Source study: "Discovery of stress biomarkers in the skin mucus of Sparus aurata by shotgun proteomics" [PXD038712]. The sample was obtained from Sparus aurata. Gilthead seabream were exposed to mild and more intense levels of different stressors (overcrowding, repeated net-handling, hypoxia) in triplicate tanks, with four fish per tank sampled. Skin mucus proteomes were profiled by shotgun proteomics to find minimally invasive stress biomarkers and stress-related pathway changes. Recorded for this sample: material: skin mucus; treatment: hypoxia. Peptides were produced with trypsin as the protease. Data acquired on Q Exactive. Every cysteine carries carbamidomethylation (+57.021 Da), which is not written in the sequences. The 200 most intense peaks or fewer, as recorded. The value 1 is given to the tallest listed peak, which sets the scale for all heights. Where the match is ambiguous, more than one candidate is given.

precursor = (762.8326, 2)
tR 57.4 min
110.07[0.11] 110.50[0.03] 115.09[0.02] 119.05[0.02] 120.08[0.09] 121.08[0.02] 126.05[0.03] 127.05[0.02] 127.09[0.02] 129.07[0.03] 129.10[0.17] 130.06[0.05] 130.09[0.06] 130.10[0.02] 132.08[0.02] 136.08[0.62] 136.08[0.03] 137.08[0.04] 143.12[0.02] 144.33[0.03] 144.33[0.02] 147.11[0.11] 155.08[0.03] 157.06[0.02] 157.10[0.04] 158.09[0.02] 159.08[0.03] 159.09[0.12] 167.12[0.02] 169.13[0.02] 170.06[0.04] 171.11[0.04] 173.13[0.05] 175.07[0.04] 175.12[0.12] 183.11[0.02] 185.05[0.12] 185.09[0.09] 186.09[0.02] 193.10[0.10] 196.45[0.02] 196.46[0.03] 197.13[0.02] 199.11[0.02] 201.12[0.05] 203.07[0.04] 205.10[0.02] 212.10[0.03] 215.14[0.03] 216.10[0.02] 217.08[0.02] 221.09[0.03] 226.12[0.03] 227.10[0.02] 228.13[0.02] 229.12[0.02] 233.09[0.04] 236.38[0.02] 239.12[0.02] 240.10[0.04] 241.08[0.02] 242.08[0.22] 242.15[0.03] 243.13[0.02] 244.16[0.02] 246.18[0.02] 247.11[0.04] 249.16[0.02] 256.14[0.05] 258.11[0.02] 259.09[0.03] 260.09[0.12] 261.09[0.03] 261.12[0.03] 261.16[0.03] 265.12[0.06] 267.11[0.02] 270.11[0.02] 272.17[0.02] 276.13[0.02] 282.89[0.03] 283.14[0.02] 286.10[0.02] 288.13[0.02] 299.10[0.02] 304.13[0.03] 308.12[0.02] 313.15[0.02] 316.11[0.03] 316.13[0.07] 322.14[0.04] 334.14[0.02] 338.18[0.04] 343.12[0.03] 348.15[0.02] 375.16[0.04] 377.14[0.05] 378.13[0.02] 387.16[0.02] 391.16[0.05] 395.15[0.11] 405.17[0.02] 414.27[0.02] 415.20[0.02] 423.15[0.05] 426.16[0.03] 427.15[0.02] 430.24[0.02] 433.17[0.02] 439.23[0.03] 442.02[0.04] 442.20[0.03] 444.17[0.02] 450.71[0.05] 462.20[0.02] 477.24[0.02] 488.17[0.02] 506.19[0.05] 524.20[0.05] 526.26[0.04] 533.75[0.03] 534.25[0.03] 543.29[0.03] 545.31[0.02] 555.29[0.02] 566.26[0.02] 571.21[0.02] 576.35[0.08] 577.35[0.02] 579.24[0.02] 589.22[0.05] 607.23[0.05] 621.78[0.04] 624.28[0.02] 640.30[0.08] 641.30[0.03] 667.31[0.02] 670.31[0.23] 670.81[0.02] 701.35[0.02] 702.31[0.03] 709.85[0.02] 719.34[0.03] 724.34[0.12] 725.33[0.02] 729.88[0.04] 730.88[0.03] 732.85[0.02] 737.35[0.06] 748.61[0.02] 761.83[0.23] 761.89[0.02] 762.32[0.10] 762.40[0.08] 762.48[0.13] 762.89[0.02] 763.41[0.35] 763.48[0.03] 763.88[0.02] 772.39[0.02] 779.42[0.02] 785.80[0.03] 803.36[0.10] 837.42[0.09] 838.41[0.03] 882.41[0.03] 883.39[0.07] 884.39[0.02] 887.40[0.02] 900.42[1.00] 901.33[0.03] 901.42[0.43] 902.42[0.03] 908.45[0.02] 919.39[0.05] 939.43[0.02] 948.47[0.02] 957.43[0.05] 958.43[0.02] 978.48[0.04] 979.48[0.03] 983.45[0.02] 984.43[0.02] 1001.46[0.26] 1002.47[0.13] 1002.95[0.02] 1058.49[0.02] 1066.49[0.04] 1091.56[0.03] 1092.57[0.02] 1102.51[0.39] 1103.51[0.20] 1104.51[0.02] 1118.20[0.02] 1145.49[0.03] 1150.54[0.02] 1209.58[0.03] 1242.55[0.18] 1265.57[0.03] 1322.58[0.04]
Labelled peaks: 900.42 y7, 136.08 imm. Y, 901.42 y7 isotope, 1102.51 y9, 1001.46 y8, 242.08 b3-H2O, 1103.51 y9 isotope, 1002.47 y8 isotope, 260.09 b3, 185.05 b2-H2O, 395.15 a4, 803.36 y6, 193.10 internal-GY-CO, 640.30 y5, 883.39 y7-NH3, 265.12 internal-YT, 506.19 b5-H2O, 607.23 b6-H2O, 524.20 b5, 450.71 y7++, 423.15 b4, 175.07 a2, 203.07 b2, 247.11 internal-YT-H2O, 322.14 internal-GYT, 375.16 internal-PYN, 526.26 y4, 338.18 y2, 171.11 internal-TP-CO, 137.08 imm. Y isotope, 1322.58 y11, 882.41 y7-H2O, 902.42 y7 2nd isotope, 1265.57 y10, 304.13 internal-GYT-H2O, 719.34 internal-PYNSTR, 641.30 y5 isotope, 439.23 y3, 261.09 b3 isotope, 221.09 internal-GY, 261.12 internal-PY, 442.20 y7-NH3++, 624.28 y10-H2O++, 308.12 internal-SGY, 1104.51 y9 2nd isotope, 199.11 internal-TP, 984.43 y8-NH3, 983.45 y8-H2O, 462.20 internal-PYNS
Peptide: DSGYTTPYNSTRY (0.99)
Calculated mass: 1523.6529 Da
From protein: Envoplakin a (evpla, A0A671YGU6)
Position in protein: 1976-1988
Species: Sparus aurata
Neutral mass: 1523.651 Da
Peptide ends: one end was not made by the enzyme